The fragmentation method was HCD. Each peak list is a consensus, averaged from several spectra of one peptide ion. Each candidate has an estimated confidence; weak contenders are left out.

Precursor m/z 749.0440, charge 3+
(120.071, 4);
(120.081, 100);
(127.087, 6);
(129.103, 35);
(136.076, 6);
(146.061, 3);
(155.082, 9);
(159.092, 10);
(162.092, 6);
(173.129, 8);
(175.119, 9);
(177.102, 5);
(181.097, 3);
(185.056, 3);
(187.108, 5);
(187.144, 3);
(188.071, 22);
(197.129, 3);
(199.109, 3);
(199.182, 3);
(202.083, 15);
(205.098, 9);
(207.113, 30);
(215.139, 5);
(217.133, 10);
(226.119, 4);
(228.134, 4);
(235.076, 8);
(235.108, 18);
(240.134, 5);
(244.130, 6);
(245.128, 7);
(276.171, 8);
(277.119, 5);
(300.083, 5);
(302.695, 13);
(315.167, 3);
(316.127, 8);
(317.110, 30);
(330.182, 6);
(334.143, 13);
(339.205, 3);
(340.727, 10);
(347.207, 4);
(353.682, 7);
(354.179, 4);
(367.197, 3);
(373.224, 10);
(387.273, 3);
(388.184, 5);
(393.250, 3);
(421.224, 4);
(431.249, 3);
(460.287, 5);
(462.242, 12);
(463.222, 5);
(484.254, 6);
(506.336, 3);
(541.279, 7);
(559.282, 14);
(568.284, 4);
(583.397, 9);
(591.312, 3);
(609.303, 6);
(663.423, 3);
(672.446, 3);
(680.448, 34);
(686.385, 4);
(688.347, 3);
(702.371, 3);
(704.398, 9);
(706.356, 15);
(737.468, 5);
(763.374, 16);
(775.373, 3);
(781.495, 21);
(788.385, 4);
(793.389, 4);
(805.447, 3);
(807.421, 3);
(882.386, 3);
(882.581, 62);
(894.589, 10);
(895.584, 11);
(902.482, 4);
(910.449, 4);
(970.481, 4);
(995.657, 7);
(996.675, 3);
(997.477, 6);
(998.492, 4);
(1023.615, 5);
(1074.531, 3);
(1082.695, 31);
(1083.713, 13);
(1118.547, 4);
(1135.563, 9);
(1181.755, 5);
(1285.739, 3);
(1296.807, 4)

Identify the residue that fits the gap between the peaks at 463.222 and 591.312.
They sit 128.090 apart, and that matches lysine (K) (residue mass 128.095).

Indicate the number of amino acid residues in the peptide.
Number of residues: 19.

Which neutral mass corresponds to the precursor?
2244.110 Da, from (m/z − 1.00728) × 3.

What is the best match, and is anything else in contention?
FSIDKLTNTDLSFGPFKEW, 99%

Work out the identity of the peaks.
imm. F (120.081), imm. W (159.092), y1 (205.098), a2 (207.113), b2 (235.108), y2-H2O (316.127), b3-H2O (330.182), y2 (334.143), y5++ (353.682), y5++ iso1 (354.179), internal-PFK (373.224), y3 (462.242), b4 (463.222), b10-H2O++ (559.282), b10++ (568.284), b5 (591.312), y4 (609.303), b6-H2O (686.385), y5-H2O (688.347), b6 (704.398), y5 (706.356), y6 (763.374), b7 (805.447), y7 (910.449), y8 (997.477), y8 iso1 (998.492), b10-NH3 (1118.547), b10 (1135.563)